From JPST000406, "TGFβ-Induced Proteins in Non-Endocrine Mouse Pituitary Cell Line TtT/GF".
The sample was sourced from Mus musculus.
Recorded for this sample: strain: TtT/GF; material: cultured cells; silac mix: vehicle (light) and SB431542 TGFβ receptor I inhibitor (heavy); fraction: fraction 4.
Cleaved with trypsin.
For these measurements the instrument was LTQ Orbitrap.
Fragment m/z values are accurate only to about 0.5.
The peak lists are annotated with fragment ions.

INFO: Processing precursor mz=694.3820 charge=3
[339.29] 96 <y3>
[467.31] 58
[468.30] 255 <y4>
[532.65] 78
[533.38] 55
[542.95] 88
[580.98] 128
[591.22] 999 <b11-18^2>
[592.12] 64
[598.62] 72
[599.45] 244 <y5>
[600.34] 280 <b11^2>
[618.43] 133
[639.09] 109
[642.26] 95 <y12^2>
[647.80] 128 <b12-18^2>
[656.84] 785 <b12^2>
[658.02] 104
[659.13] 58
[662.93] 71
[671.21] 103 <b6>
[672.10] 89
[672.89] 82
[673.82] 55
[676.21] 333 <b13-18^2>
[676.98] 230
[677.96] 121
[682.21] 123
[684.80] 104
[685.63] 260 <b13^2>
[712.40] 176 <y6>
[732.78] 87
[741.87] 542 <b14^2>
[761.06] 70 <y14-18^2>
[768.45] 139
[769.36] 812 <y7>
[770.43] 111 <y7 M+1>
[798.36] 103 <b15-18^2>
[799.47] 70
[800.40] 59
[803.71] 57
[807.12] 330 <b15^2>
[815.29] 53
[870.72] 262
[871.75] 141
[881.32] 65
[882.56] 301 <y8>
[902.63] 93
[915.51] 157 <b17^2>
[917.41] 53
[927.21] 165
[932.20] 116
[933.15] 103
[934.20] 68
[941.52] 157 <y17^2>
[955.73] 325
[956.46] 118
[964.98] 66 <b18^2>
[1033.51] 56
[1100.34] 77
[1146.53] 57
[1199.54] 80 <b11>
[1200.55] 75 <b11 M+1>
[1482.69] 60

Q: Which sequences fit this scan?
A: AQETLQQLTSVLGLMESVK(+6) [99%]

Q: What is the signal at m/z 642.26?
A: Peak at m/z 642.26, assigned y12^2: the last 12 residues (LTSVLGLMESVK), charge 2+.